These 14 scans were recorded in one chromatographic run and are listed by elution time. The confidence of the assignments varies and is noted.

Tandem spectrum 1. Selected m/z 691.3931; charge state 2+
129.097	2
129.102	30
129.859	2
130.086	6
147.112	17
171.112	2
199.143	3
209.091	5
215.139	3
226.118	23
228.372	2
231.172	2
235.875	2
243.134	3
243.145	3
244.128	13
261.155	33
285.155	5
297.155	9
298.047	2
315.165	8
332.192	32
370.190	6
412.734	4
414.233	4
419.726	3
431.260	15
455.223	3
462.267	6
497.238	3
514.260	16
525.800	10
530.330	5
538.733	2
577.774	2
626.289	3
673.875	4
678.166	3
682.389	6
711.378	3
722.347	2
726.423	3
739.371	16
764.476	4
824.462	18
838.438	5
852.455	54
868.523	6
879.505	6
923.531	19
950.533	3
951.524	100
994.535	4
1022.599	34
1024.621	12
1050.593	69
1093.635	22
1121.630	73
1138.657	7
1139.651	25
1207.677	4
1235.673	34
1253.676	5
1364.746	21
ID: LEDRPQIVVANK, probability 0.99
Modifications: none
Mass error: -0.6 ppm
Explained intensity: 87%
Protein match: GTPase Obg (obg, Q99TK9)
Labelled peaks:
129.102 → y1-H2O
130.086 → y1-NH3
147.112 → y1
171.112 → int. VA
199.143 → int. VV
215.139 → a2
226.118 → int. PQ
243.134 → b2
243.145 → y2-H2O
244.128 → y2-NH3
261.155 → y2
285.155 → int. VAN
315.165 → y3-NH3
332.192 → y3
370.190 → b6^2
414.233 → y4-NH3
431.260 → y4
497.238 → b4-NH3
514.260 → b4
525.800 → b9^2
530.330 → y5
682.389 → precursor-H2O^2
711.378 → a6
722.347 → b6-NH3
739.371 → b6
824.462 → a7
852.455 → b7
868.523 → y8
923.531 → a8
951.524 → b8
1022.599 → a9
1024.621 → y9
1050.593 → b9
1093.635 → a10
1121.630 → b10
1139.651 → y10
1207.677 → a11
1235.673 → b11

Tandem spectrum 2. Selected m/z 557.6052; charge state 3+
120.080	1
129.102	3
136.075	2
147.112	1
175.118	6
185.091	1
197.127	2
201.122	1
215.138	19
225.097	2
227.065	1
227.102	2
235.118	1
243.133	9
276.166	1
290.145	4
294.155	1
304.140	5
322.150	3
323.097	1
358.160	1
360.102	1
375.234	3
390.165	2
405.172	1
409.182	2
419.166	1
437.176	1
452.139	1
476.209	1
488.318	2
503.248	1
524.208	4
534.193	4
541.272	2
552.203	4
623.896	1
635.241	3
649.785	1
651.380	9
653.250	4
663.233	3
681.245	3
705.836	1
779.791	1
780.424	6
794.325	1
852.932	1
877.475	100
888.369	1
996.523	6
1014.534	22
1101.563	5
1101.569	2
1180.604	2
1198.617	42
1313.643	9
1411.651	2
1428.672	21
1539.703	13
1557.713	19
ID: IEDDPSHPEYIVTR, probability 0.99
Modifications: none
Mass error: -0.6 ppm
Explained intensity: 84%
Labelled peaks:
136.075 → imm(Y)
175.118 → y1
185.091 → int. PS
201.122 → int. VT
215.138 → a2
225.097 → int. SH
227.102 → int. PE
235.118 → int. HP
243.133 → b2
276.166 → y2
304.140 → int. PSH-H2O
322.150 → int. PSH
358.160 → b3
360.102 → int. EDD
375.234 → y3
390.165 → int. PEY
437.176 → int. DPSH
488.318 → y4
503.248 → int. PEYI
651.380 → y5
705.836 → y12-H2O^2
780.424 → y6
794.325 → b7
877.475 → y7
996.523 → y8-H2O
1014.534 → y8
1101.569 → y9
1180.604 → y10-H2O
1198.617 → y10
1313.643 → y11
1411.651 → y12-NH3
1428.672 → y12
1539.703 → y13-H2O
1557.713 → y13

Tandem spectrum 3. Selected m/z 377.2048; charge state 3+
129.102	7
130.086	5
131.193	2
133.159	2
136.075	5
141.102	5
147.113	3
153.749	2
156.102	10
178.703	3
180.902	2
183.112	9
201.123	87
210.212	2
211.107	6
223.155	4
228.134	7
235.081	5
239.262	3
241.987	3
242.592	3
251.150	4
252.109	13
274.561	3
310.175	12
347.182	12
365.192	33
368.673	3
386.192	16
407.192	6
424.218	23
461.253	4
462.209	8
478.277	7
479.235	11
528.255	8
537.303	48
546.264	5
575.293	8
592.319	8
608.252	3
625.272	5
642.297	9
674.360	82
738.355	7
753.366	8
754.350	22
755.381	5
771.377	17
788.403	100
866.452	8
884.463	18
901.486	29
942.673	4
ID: DIINHLNYK, probability 0.99
Modifications: none
Mass error: -0.2 ppm
Explained intensity: 77%
Labelled peaks:
129.102 → y1-H2O
130.086 → y1-NH3
136.075 → imm(Y)
147.113 → y1
201.123 → a2
211.107 → b2-H2O
223.155 → int. HL-CO
228.134 → int. IN
251.150 → int. HL
252.109 → int. NH
310.175 → y2
365.192 → int. INH
386.192 → y6-NH3^2
407.192 → y3-NH3
424.218 → y3
478.277 → int. IINH
479.235 → int. NHLN
528.255 → int. HLNY
537.303 → y4
575.293 → b5-H2O
674.360 → y5
771.377 → y6-NH3
788.403 → y6
884.463 → y7-NH3
901.486 → y7

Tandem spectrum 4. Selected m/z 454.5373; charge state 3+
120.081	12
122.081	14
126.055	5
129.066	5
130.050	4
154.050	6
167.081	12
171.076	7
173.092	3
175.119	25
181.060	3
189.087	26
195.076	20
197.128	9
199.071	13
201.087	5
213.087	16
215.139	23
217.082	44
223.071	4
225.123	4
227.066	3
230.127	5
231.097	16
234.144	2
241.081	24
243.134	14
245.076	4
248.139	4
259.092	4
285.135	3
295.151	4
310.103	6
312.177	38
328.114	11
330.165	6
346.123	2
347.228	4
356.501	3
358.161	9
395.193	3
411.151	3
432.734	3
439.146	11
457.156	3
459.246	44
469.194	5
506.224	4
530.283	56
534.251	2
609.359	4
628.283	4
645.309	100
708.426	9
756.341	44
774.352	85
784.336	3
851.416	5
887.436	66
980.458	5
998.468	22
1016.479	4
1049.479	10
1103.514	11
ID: EESELEDAFHR, probability 0.99
Modifications: none
Mass error: +0.4 ppm
Explained intensity: 79%
Protein match: Pyruvate carboxylase (pycA, A0A0H3JRU9)
Labelled peaks:
120.081 → imm(F)
175.119 → y1
189.087 → int. ES-CO
199.071 → int. ES-H2O
215.139 → int. EL-CO
217.082 → int. ES
225.123 → int. EL-H2O
227.066 → int. ED-H2O
230.127 → y3^2
231.097 → a2
241.081 → b2-H2O
243.134 → int. EL
245.076 → int. ED
259.092 → b2
285.135 → int. FH
295.151 → y2-NH3
312.177 → y2
328.114 → b3-H2O
330.165 → int. SEL
346.123 → b3
358.161 → int. LED
457.156 → b4-H2O
459.246 → y3
530.283 → y4
628.283 → y5-NH3
645.309 → y5
756.341 → y6-H2O
774.352 → y6
887.436 → y7
998.468 → y8-H2O
1016.479 → y8
1103.514 → y9

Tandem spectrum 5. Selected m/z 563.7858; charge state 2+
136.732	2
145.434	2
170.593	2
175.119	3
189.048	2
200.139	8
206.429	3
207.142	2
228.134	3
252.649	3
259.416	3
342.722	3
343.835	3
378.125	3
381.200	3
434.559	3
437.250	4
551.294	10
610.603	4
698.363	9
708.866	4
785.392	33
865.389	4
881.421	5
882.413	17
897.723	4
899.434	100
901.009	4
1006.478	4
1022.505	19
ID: NLNSFNYVR, probability 0.99
Modifications: none
Mass error: +0.3 ppm
Explained intensity: 72%
Protein match: Aspartyl/glutamyl-tRNA(Asn/Gln) amidotransferase subunit B (gatB, Q9RF06)
Labelled peaks:
175.119 → y1
200.139 → a2
228.134 → b2
437.250 → y3
551.294 → y4
698.363 → y5
785.392 → y6
881.421 → y7-H2O
882.413 → y7-NH3
899.434 → y7

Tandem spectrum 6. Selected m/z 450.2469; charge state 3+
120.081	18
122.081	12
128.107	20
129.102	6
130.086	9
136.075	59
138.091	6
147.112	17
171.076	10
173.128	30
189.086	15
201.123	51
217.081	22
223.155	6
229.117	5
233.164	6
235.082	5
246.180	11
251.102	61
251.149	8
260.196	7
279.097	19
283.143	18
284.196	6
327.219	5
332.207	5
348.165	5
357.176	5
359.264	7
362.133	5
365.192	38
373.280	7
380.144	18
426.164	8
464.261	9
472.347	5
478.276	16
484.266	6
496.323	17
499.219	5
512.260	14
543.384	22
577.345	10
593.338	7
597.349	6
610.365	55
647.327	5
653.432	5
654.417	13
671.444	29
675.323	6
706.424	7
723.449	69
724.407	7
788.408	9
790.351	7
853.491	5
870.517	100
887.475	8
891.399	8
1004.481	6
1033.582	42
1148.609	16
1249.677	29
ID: VTDYFINHIVK, probability 0.99
Modifications: none
Mass error: +0.1 ppm
Explained intensity: 71%
Protein match: Pyridoxal 5'-phosphate synthase subunit PdxT (pdxT, Q99W83)
Labelled peaks:
120.081 → imm(F)
129.102 → y1-H2O
130.086 → y1-NH3
136.075 → imm(Y)
147.112 → y1
173.128 → a2
189.086 → int. TD-CO
201.123 → b2
217.081 → int. TD
223.155 → int. HI-CO
246.180 → y2
251.102 → int. DY-CO
251.149 → int. HI
279.097 → int. DY
359.264 → y3
362.133 → int. TDY-H2O
365.192 → int. INH
380.144 → int. TDY
426.164 → int. DYF
464.261 → int. NHIV
478.276 → int. INHI
496.323 → y4
512.260 → int. FINH
593.338 → y5-NH3
610.365 → y5
706.424 → y6-NH3
723.449 → y6
853.491 → y7-NH3
870.517 → y7
1033.582 → y8
1148.609 → y9

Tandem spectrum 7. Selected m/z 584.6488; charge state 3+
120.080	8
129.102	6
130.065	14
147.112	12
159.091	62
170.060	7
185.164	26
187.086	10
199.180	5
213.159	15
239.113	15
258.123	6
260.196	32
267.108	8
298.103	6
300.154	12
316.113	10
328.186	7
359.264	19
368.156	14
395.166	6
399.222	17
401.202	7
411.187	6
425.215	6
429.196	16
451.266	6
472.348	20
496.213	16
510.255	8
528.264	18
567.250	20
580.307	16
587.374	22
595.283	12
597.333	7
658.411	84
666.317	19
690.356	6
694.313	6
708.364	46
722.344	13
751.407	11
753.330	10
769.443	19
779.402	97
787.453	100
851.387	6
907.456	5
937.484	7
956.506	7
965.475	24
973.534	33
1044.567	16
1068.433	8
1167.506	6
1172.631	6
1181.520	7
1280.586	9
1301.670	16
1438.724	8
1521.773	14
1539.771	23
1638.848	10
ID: IVTHEQAWEADLVIK, probability 0.99
Modifications: none
Mass error: -0.5 ppm
Explained intensity: 81%
Protein match: Alanine dehydrogenase 1 (ald1, P63478)
Labelled peaks:
129.102 → y1-H2O
147.112 → y1
159.091 → imm(W)
185.164 → a2
213.159 → b2
239.113 → int. TH
258.123 → int. AW
260.196 → y2
267.108 → int. HE
298.103 → int. EAD-H2O
300.154 → int. ADL
316.113 → int. EAD
328.186 → int. DLV
359.264 → y3
368.156 → int. THE
395.166 → int. HEQ
399.222 → int. ADLV
429.196 → int. EADL
451.266 → b4
472.348 → y4
496.213 → int. THEQ
580.307 → b5
587.374 → y5
658.411 → y6
690.356 → b6-H2O
708.364 → b6
751.407 → a7
769.443 → y7-H2O
779.402 → b7
787.453 → y7
937.484 → a8
956.506 → y8-NH3
965.475 → b8
973.534 → y8
1044.567 → y9
1172.631 → y10
1280.586 → b11
1301.670 → y11
1438.724 → y12
1521.773 → y13-H2O
1539.771 → y13
1638.848 → y14

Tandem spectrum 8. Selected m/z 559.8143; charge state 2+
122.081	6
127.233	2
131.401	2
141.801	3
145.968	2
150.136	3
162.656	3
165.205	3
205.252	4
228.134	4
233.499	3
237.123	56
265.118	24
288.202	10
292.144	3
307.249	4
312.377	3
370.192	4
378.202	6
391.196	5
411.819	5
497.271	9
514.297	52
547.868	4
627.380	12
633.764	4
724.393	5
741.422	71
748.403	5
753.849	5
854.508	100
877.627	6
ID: TYLNIPELR, probability 0.99
Modifications: none
Mass error: +0.8 ppm
Explained intensity: 83%
Protein match: Transcription factor FapR (fapR, P67619)
Labelled peaks:
228.134 → int. LN
237.123 → a2
265.118 → b2
288.202 → y2
378.202 → b3
391.196 → int. YLN
497.271 → y4-NH3
514.297 → y4
627.380 → y5
724.393 → y6-NH3
741.422 → y6
854.508 → y7

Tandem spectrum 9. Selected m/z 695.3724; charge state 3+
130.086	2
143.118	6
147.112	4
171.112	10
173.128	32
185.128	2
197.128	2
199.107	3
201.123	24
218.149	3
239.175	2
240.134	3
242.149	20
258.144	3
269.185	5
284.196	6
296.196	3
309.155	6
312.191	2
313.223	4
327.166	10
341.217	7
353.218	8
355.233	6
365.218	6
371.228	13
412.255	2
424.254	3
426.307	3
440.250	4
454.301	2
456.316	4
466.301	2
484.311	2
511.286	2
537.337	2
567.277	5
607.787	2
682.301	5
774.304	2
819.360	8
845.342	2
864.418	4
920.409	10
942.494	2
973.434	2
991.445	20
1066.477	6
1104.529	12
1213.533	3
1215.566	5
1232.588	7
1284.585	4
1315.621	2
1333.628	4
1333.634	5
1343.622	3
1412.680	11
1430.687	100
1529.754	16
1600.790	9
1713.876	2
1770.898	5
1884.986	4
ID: SLLGIAVPTQIATHDSDFAK, probability 0.99
Modifications: none
Mass error: +0.2 ppm
Explained intensity: 88%
Labelled peaks:
130.086 → y1-NH3
143.118 → int. LG-CO
147.112 → y1
171.112 → int. LG
173.128 → a2
185.128 → int. IA
197.128 → int. VP
199.107 → int. PT
201.123 → b2
218.149 → y2
242.149 → int. QI
284.196 → int. LLG
296.196 → b3-H2O
309.155 → int. PTQ-H2O
327.166 → int. PTQ
341.217 → int. GIAV
353.218 → b4-H2O
355.233 → int. LGIA
365.218 → y3
371.228 → b4
440.250 → int. PTQI
456.316 → a5
466.301 → b5-H2O
484.311 → b5
511.286 → int. PTQIA
537.337 → b6-H2O
567.277 → y5
607.787 → y11-H2O^2
682.301 → y6
819.360 → y7
920.409 → y8
942.494 → y18^2
973.434 → y9-H2O
991.445 → y9
1104.529 → y10
1215.566 → y11-NH3
1232.588 → y11
1315.621 → y12-H2O
1333.634 → y12
1412.680 → y13-H2O
1430.687 → y13
1529.754 → y14
1600.790 → y15
1713.876 → y16
1770.898 → y17

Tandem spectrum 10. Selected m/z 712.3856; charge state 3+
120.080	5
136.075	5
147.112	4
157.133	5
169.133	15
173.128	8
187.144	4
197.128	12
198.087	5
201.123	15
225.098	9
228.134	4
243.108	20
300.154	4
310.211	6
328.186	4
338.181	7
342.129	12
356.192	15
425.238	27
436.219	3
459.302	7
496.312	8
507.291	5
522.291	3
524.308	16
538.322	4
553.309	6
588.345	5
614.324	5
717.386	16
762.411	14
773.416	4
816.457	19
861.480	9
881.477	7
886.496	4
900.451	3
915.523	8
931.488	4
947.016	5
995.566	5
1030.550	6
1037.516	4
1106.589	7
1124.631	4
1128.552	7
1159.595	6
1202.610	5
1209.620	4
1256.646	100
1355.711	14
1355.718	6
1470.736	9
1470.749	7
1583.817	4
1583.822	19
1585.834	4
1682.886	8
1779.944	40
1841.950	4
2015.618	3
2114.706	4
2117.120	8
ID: QNLPVLDVPEDVVEEGVRK, probability 0.99
Modifications: none
Mass error: +3.7 ppm
Explained intensity: 71%
Protein match: Transketolase (tkt, P66962)
Labelled peaks:
147.112 → y1
169.133 → int. PV-CO
197.128 → int. PV
225.098 → b2-H2O
228.134 → int. NL
243.108 → b2
310.211 → int. LPV
328.186 → int. VLD
338.181 → b3-H2O
342.129 → int. PED
356.192 → b3
425.238 → int. PVLD
436.219 → b4-NH3
459.302 → y4
524.308 → int. PVLDV
588.345 → y5
717.386 → y6
762.411 → b7-H2O
816.457 → y7
861.480 → b8-H2O
881.477 → y16-H2O^2
915.523 → y8
947.016 → y17^2
1030.550 → y9
1159.595 → y10
1202.610 → b11-H2O
1256.646 → y11
1355.718 → y12
1470.749 → y13
1583.822 → y14
1682.886 → y15
1779.944 → y16

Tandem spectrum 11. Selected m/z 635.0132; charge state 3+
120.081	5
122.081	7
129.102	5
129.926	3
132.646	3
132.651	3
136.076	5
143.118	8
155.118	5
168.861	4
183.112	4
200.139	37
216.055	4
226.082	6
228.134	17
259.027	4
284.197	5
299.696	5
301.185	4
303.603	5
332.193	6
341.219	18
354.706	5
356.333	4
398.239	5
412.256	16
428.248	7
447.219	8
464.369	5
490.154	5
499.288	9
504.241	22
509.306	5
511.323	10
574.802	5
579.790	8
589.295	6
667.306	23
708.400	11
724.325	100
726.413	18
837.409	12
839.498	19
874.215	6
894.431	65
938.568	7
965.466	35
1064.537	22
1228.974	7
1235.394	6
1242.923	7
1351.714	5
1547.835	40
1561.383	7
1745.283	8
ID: NIIAVASGIVAGIGYGDNAK, probability 0.99
Modifications: none
Mass error: -1.7 ppm
Explained intensity: 68%
Protein match: Glycerol-3-phosphate dehydrogenase [NAD(P)+] (gpsA, P64190)
Labelled peaks:
129.102 → y1-H2O
136.076 → imm(Y)
200.139 → a2
228.134 → b2
284.197 → int. IAV
332.193 → y3
341.219 → b3
412.256 → b4
447.219 → y4
504.241 → y5
511.323 → b5
667.306 → y6
708.400 → b8-H2O
724.325 → y7
726.413 → b8
837.409 → y8
839.498 → b9
894.431 → y9
938.568 → b10
965.466 → y10
1064.537 → y11

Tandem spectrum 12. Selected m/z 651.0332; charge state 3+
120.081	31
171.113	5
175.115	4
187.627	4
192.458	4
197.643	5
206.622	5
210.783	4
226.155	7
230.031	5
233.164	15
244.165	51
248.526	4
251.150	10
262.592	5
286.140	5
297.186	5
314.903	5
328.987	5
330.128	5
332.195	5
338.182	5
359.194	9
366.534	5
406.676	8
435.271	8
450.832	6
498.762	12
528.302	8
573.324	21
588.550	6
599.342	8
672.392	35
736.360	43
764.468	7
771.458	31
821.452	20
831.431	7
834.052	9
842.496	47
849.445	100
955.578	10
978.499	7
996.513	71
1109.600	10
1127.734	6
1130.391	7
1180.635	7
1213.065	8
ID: HLLAEDGIFIAVVTLDPK, probability 0.99
Modifications: none
Mass error: -2.5 ppm
Explained intensity: 78%
Protein match: Ribonuclease J 2 (rnj2, Q99UJ7)
Labelled peaks:
120.081 → imm(F)
171.113 → int. GI
226.155 → y2-H2O
244.165 → y2
251.150 → b2
286.140 → int. DGI
332.195 → int. FIA
359.194 → y3
435.271 → b4
498.762 → b9^2
573.324 → y5
672.392 → y6
736.360 → b7
771.458 → y7
821.452 → a8
831.431 → b8-H2O
842.496 → y8
849.445 → b8
955.578 → y9
978.499 → b9-H2O
996.513 → b9
1109.600 → b10
1180.635 → b11

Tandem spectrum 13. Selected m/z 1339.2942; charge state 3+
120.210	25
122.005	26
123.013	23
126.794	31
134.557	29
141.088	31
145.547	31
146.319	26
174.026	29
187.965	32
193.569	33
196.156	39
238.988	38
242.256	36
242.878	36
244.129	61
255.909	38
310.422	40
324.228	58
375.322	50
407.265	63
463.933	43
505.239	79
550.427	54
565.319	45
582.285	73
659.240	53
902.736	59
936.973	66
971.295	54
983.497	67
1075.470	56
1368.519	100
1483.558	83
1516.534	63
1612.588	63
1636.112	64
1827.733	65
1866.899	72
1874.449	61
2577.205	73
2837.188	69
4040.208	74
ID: TAAEQVDYLEQLVDKYPIITIEDGM(+15.99)DENDWDGWK, probability 0.60
Labelled peaks:
244.129 → b3
324.228 → int. PII
505.239 → y4
582.285 → b6-H2O
1075.470 → y18^2
1368.519 → y11
1483.558 → y12
1612.588 → y13
1866.899 → b16

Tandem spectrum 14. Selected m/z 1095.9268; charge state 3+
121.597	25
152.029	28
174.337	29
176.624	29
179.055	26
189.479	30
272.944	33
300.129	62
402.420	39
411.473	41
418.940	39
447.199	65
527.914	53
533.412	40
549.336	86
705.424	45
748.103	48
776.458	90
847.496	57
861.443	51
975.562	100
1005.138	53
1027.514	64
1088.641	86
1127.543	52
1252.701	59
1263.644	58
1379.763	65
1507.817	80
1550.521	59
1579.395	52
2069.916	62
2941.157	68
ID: GNQFPEGVNALSPQIIIGAQYIQAAGVAFALK, probability 0.90
Modifications: none
Mass error: +0.9 ppm
Explained intensity: 44%
Protein match: Pyruvate dehydrogenase E1 component subunit alpha (pdhA, P60089)
Labelled peaks:
300.129 → b3
447.199 → b4
549.336 → y5
705.424 → y7
776.458 → y8
847.496 → y9
975.562 → y10
1088.641 → y11
1127.543 → b11
1379.763 → y13
1507.817 → y15

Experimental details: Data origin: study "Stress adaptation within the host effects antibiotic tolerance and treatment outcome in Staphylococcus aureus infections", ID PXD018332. Sample organism: Staphylococcus aureus. Conditions of this sample: extract: insoluble protein fraction, trypsin digest. Digestion: trypsin. Source instrument: Q Exactive.